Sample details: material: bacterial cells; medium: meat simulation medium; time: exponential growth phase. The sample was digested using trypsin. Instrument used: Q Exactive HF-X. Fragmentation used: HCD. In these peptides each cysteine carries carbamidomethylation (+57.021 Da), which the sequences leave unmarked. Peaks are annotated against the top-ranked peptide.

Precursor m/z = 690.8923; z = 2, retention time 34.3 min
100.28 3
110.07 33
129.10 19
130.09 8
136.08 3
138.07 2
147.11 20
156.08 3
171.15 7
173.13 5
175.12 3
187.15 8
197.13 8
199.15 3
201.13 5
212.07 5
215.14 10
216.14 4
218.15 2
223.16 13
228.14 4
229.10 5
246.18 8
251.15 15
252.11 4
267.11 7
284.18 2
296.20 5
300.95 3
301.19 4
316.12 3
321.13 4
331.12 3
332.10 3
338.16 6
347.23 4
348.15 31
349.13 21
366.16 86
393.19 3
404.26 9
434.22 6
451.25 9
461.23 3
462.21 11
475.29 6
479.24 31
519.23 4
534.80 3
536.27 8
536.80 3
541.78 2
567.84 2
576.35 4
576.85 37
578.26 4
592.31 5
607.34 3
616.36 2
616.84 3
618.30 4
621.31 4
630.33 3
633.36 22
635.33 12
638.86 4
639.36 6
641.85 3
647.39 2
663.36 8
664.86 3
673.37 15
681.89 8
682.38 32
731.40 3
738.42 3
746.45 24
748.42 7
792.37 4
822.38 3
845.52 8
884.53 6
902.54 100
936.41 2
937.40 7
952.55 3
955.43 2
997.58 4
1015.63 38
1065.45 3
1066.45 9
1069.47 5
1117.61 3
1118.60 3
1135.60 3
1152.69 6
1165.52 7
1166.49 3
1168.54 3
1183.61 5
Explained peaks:
  147.11 y1
  246.18 y2
  347.23 y3
  404.26 y4
  475.29 y5
  576.35 y6
  633.36 y7
  746.45 y8
  845.52 y9
  902.54 y10
  1015.63 y11
  1152.69 y12
  576.85 y12++
  229.10 b2
  366.16 b3
  479.24 b4
  536.27 b5
  635.33 b6
  748.42 b7
  1135.60 b12
  129.10 y1-H2O
  130.09 y1-NH3
  884.53 y10-H2O
  567.84 y12-H2O++
  212.07 b2-NH3
  348.15 b3-H2O
  349.13 b3-NH3
  461.23 b4-H2O
  462.21 b4-NH3
  519.23 b5-NH3
  618.30 b6-NH3
  731.40 b7-NH3
  338.16 a3
  451.25 a4
  607.34 a6
  681.89 precursor-H2O++
  682.38 precursor-NH3++
  173.13 internal TV-CO
  201.13 internal TV
  223.16 internal HI-CO
  251.15 internal HI
  252.11 internal NH
  110.07 immonium H
Putative peptide: NNHIGVIGTAGTVK
Chance of being right: 99%
PTMs: none | Error: +13.0 ppm | Backbone bonds with an ion: 12 of 13 | Order taken from the database: none
Probably co-isolated: ITVNYYDETHK/2 at m/z 691.84, with b2 215.14, y2 284.18, y6 792.37, y7 955.43, y8 1069.47, y9 1168.54